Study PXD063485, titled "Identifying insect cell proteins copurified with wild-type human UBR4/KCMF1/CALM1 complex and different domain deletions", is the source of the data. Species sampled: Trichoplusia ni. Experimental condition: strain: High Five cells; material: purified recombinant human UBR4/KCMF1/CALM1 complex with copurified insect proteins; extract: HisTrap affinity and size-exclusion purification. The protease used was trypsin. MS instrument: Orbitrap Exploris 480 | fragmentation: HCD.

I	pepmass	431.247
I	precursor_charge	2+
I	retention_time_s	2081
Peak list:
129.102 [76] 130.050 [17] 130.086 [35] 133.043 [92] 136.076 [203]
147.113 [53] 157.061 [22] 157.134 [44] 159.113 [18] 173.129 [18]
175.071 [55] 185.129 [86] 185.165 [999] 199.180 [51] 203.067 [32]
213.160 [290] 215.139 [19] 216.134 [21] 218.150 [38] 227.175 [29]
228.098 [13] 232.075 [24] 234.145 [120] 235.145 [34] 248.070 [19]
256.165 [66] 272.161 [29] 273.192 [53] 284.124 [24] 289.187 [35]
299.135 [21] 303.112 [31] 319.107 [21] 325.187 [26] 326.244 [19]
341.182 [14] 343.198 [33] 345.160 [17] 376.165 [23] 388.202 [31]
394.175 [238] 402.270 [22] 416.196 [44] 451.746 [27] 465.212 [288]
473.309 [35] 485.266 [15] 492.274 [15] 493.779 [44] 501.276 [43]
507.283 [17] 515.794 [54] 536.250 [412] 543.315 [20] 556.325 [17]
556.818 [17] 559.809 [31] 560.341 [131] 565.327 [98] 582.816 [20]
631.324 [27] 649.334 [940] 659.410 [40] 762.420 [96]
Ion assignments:
m/z 147.113: y1 +K
m/z 234.145: y2 +S
m/z 394.175: y3 +C[+57.0215]
m/z 465.212: y4 +A
m/z 536.250: y5 +A
m/z 649.334: y6 +L
m/z 762.420: y7 +I
m/z 213.160: b2 +VI
m/z 326.244: b3 +L
m/z 129.102: y1-H2O
m/z 130.086: y1-NH3
m/z 216.134: y2-H2O
m/z 376.165: y3-H2O
m/z 631.324: y6-H2O
m/z 185.165: a2
m/z 157.134: int(LA-CO)
m/z 185.129: int(LA)
m/z 199.180: int(IL-CO)
m/z 227.175: int(IL)
m/z 232.075: int(AC[+57.0215])
m/z 248.070: int(C[+57.0215]S)
m/z 256.165: int(LAA)
m/z 303.112: int(AAC[+57.0215])
m/z 319.107: int(AC[+57.0215]S)
m/z 416.196: int(LAAC[+57.0215])
m/z 133.043: imm. C(cam)
Ranking:
1. VILAAC[+57.0215]SK: 0.99
Modified residues: carbamidomethylation on C6 | Matched intensity: 75% | Bonds covered: 7 of 7 | Organism: Trichoplusia ni